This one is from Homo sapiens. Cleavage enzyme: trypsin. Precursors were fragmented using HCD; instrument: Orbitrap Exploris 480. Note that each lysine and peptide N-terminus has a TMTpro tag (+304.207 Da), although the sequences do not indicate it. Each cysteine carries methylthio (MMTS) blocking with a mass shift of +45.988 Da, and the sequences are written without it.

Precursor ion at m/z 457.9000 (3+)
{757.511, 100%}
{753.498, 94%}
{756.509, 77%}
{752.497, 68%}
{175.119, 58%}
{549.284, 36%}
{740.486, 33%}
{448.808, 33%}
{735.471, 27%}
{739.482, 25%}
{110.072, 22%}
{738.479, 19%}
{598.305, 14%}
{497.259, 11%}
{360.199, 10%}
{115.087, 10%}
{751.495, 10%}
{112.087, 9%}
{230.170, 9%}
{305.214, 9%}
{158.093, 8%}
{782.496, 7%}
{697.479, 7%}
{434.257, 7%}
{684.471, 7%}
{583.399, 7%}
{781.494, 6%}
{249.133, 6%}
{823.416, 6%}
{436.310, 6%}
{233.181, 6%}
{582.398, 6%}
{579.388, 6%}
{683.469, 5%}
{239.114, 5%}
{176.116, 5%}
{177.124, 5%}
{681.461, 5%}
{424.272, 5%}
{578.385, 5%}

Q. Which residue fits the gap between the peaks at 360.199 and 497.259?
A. The distance between the peaks is 137.060, which fits the residue mass of histidine (H), 137.059.

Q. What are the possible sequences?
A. EDPQTHANR, probability 99%

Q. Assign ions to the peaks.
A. immonium H = 110.07, immonium R-NH3 = 112.09, y1-NH3 = 158.09, y1 = 175.12, y4^2 = 249.13, tag ion = 305.21, y3 = 360.20, b1 = 434.26, y4 = 497.26, b2 = 549.28, y5 = 598.31, y7 = 823.42

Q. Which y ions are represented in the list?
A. y1, y3, y4, y5 and y7.

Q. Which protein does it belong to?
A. Heat shock protein HSP 90-alpha (HSP90AA1, P07900), residues 679 to 687.

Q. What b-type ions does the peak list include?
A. b1 and b2.